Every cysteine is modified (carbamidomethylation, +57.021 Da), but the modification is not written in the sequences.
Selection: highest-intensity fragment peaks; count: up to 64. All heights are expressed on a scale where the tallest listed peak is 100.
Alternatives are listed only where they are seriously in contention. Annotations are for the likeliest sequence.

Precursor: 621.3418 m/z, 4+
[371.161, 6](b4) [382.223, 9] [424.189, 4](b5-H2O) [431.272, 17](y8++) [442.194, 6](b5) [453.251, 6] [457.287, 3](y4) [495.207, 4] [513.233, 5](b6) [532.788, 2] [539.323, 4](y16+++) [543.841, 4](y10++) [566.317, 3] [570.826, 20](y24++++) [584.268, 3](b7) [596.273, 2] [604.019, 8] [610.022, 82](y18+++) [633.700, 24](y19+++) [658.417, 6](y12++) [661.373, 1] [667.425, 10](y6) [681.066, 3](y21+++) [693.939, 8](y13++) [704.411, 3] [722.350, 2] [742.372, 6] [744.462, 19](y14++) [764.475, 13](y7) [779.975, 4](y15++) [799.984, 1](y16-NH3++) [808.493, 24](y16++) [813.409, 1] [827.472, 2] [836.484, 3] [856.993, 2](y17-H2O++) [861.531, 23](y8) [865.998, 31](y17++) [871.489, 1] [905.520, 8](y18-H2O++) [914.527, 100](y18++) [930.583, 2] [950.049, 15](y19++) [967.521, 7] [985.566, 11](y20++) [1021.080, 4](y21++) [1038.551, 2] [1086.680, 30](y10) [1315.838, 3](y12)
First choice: DSPAAAAAPDGATATKPKPPPIGPKR
Estimated confidence: 99%
Close rivals: -
PTMs: none | Precursor mass error: +1.7 ppm | Cleavages seen: 17 of 25

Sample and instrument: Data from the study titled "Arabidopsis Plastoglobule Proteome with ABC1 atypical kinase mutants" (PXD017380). Taxonomy: Arabidopsis thaliana. Sample details: strain: Col-0; time: 2.5 weeks growth; medium: soil, 16 hour photoperiod. Protease for the digest: trypsin. Spectra from Q Exactive.